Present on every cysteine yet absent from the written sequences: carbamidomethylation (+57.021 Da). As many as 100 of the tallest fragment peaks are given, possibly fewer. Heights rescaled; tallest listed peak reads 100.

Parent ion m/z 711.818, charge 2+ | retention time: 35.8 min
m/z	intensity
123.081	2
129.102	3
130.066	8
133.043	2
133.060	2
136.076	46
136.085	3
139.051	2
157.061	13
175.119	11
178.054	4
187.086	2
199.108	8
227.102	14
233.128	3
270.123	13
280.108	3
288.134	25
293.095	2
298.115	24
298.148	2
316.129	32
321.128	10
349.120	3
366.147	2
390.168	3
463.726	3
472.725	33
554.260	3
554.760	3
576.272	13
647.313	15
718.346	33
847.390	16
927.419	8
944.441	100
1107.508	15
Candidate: EWYPEAASNAER, probability 99%
Modifications: none; Chemical formula: C62H87N17O22; Calculated monoisotopic mass: 1421.6212 Da; Share of listed intensity explained: 84%; Cleavages seen: 7 of 11; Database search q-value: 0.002; Cleavage: one end was not made by the enzyme; Residues whose order the peaks leave open: E1-W2, S8-E11
Matched peaks: 136.076 = imm(Y); 175.119 = y1; 199.108 = int. PE-CO; 227.102 = int. PE; 288.134 = a2; 298.115 = b2-H2O; 316.129 = b2; 390.168 = int. YPE; 463.726 = y9-H2O++; 472.725 = y9++; 554.260 = y10++; 554.760 = y10++ isotope; 576.272 = y5; 647.313 = y6; 718.346 = y7; 847.390 = y8; 927.419 = y9-NH3; 944.441 = y9; 1107.508 = y10

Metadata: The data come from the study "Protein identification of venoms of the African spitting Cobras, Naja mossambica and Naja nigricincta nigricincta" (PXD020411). Species listed for the study: Naja mossambica and Naja nigricincta nigricincta. Proteomic identification of the crude venoms of two southern African spitting cobras, Naja mossambica and Naja nigricincta nigricincta. Venoms were analysed after silver-stained or unstained SDS-PAGE with in-gel digestion, after acetonitrile precipitation with in-solution digestion, or without digestion; unstained gel samples were re-run with precursor exclusion lists to increase identifications. The digest was prepared with trypsin.